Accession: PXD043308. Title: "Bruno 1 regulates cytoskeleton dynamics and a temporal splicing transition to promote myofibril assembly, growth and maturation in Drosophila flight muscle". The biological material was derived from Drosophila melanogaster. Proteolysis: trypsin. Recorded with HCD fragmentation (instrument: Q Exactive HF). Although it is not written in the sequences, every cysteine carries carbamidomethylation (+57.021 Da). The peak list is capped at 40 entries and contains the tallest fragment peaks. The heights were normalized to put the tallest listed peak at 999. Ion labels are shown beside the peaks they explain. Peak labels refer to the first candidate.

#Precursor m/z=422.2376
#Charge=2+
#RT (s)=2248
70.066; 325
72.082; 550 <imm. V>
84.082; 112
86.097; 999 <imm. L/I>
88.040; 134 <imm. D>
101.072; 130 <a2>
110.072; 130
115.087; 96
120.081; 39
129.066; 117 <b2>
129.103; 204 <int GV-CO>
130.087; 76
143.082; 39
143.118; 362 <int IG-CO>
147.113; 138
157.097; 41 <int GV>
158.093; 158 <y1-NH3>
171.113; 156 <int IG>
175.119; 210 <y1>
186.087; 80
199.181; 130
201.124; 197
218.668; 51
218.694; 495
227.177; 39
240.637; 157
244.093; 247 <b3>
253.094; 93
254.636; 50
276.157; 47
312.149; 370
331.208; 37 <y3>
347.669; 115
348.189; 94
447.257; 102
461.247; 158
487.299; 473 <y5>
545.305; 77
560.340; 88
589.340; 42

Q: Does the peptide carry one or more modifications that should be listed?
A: No, there is none to report.

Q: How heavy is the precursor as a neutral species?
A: 842.461 Da, i.e. (m/z − 1.00728) × 2.

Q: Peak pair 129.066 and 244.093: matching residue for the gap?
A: A residue mass of 115.027, that of aspartate (D), matches the observed gap of 115.027.

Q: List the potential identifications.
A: GADIGVVGR
How sure: 90%

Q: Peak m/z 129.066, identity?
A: That's b2 at m/z 129.066, in other words the first 2 residues (GA), charge 1+.